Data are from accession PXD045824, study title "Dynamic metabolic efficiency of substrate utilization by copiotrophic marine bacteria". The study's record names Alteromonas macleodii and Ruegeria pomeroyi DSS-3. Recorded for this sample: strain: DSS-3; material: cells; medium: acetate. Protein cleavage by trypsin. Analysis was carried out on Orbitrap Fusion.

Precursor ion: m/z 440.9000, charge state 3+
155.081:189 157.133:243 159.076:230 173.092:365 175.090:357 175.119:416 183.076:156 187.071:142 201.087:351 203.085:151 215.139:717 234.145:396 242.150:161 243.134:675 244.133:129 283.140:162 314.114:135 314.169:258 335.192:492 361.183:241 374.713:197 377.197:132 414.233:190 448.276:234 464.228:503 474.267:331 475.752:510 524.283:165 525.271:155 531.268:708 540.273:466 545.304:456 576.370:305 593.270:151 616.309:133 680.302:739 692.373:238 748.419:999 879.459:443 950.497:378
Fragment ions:
- y2, 234.15
- b3, 242.15
- int. AIE, 314.17
- y3, 335.19
- y7 2+, 374.71
- int. GDKI, 414.23
- y4, 448.28
- y9 2+, 475.75
- y10-H2O 2+, 531.27
- y10 2+, 540.27
- y5, 576.37
- y7, 748.42
- y8, 879.46
- y9, 950.50
Possible peptides:
#1 GAIEAMGDKITSK [near certain]
Modifications: none; Mass error: +2.0 ppm; Organism: Ruegeria pomeroyi; Observed mass: 1319.678 Da; Order taken from the database: G1-I3, G7-D8, S12-K13